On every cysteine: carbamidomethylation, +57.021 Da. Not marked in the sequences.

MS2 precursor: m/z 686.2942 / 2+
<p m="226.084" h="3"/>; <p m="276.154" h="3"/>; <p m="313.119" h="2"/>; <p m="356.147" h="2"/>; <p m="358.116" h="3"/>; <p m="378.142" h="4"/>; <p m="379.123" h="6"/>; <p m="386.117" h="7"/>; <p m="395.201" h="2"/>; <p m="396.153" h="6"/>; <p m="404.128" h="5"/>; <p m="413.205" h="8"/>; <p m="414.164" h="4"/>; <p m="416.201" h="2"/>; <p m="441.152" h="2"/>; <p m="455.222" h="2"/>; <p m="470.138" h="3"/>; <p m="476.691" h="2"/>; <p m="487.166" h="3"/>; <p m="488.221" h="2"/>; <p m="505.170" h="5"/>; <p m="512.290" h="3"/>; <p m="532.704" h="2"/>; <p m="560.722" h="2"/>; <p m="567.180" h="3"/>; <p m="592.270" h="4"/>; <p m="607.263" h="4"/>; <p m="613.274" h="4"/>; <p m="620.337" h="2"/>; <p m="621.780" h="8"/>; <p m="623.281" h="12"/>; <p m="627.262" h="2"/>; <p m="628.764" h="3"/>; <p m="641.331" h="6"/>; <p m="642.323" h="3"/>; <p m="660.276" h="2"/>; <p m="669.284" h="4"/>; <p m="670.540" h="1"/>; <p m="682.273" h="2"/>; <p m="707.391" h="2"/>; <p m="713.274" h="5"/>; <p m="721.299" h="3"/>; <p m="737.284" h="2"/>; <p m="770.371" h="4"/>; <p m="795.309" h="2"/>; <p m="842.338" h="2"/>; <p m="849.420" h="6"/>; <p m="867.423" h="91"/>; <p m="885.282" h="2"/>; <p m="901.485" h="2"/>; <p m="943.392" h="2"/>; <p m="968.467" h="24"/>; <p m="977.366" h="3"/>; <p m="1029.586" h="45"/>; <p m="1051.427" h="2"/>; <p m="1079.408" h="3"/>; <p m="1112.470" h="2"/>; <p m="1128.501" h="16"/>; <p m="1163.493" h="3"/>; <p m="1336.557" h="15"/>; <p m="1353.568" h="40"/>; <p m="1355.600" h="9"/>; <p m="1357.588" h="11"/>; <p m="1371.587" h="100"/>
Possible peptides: {"ENCTPEEVHEK": "almost certain"}
Modifications: only the fixed ones | Molecular formula: C55H86N16O23S | Calculated mass: 1370.5772 Da | Mass error: -2.5 ppm | Bond coverage: 8 of 10 | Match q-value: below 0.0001 | Source protein: Large ribosomal subunit assembly factor BipA (bipA, A0A1M5JGF5) | Position in protein: 132-142 | Protein's organism: Flavobacterium johnsoniae
Annotation: [(1371.587, "prec"), (867.423, "y(7)"), (968.467, "y(8)"), (1128.501, "y(9)"), (621.780, "y(10)++"), (386.117, "b(3)-H2O"), (641.331, "y(5)"), (849.420, "y(7)-H2O"), (505.170, "b(4)"), (404.128, "b(3)"), (770.371, "y(6)"), (592.270, "int. PEEVH"), (276.154, "y(2)"), (487.166, "b(4)-H2O"), (512.290, "y(4)"), (226.084, "b(2)-H2O"), (1079.408, "b(9)-NH3"), (395.201, "y(3)-H2O"), (356.147, "int. PEE")]

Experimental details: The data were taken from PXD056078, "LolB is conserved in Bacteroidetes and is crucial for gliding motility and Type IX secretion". Sample from Flavobacterium johnsoniae. Proteins were proteolysed with trypsin. Spectra were acquired on timsTOF Pro.